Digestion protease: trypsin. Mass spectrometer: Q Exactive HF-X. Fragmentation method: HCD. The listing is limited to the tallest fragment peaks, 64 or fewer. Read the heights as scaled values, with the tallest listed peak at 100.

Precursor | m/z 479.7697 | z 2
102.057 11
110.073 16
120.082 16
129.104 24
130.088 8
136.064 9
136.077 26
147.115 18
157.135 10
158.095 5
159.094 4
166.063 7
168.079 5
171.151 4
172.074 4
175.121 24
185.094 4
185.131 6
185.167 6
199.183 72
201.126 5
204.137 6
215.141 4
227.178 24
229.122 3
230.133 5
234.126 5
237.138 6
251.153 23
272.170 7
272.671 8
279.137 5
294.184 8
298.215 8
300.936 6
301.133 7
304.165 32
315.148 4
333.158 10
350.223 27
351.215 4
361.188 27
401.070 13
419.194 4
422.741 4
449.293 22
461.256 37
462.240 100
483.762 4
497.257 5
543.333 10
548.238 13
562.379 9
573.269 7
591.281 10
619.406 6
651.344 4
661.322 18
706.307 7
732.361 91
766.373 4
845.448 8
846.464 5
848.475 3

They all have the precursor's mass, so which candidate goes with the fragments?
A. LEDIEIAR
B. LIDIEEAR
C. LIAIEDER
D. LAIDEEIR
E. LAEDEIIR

The answer is C. Match counts for b and y ions: 2 for A, 4 for B, 9 for C, 5 for D and 3 for E.

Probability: 99%
Peak labels: 732.36 y6; 199.18 a2; 304.17 y2; 227.18 b2; 175.12 y1; 661.32 y5; 548.24 y4; 102.06 imm. E; 845.45 y7; 298.22 b3; 158.10 y1-NH3; 419.19 y3